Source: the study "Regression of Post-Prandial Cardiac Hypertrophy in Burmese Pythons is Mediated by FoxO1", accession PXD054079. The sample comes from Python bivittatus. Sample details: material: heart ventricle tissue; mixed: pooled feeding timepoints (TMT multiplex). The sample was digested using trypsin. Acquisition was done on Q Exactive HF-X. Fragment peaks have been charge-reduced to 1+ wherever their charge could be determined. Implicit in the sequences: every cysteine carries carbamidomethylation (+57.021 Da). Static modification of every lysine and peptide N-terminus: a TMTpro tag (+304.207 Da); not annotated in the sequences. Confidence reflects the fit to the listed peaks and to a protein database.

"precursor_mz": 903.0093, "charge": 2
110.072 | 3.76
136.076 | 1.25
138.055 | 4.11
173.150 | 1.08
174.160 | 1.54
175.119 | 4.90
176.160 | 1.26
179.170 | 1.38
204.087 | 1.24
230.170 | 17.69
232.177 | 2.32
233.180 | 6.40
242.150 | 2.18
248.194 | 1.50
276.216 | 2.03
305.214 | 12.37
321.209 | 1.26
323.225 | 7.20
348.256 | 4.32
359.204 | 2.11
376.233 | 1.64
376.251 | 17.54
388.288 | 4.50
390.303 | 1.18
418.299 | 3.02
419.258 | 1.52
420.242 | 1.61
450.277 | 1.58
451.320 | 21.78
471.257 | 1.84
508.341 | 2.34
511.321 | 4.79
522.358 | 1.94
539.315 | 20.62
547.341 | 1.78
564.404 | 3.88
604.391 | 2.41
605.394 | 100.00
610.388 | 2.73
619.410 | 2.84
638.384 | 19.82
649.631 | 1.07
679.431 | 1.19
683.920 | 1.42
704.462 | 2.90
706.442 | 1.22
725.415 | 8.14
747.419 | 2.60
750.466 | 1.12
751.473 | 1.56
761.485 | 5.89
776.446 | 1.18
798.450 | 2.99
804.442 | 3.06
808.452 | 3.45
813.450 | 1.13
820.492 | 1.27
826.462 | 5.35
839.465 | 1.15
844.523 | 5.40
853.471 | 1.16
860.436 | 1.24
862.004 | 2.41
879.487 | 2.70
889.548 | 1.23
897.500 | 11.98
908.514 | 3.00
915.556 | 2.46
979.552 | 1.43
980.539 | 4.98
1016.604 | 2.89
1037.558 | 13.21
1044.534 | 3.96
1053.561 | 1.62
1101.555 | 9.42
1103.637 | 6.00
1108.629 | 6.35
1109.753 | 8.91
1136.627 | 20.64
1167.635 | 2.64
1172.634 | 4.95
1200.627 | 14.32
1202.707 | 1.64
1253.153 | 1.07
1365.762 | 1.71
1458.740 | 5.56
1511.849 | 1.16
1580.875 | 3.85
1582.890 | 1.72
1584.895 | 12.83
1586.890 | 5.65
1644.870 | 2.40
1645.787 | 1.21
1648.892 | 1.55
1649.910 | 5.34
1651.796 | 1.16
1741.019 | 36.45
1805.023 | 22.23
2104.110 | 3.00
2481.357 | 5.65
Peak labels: y1 +K (451.320) | y2 +G (508.341) | y3 +P (605.394) | y4 +V (704.462) | y5 +G (761.485) | y6 +M(+15.99) (908.514) | y7 +A (979.552) | y9 +ST (1167.635) | b1 +A (376.251) | b2 +Y (539.315) | b3 +V (638.384) | b4 +S (725.415) | b5 +T (826.462) | b6 +A (897.500) | b7 +M(+15.99) (1044.534) | b8 +G (1101.555) | b9 +V (1200.627) | y6-CH4SO (844.523) | y7-CH4SO (915.556) | y8-CH4SO (1016.604) | y9-CH4SO (1103.637) | y10-CH4SO (1202.707) | y11-CH4SO (1365.762) | b5-H2O (808.452) | b6-H2O (879.487) | b7-CH4SO (980.539) | b8-CH4SO (1037.558) | b9-CH4SO (1136.627) | a1 (348.256) | a2 (511.321) | a3 (610.388) | a9 (1172.634) | p (1805.023) | immonium Y (136.076) | whole tag (305.214)
First choice: AYVSTAM(+15.99)GVPGK
Est. probability: 0.99
Alternative assignments: none
PTMs: oxidation on M7
Monoisotopic mass: 1804.0050 Da
Precursor error: -0.5 ppm
Explained intensity: 62%
Backbone bonds with an ion: 11 of 11
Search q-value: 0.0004
Precursor neutral mass: 1804.004 Da
Stretches of unproven order: none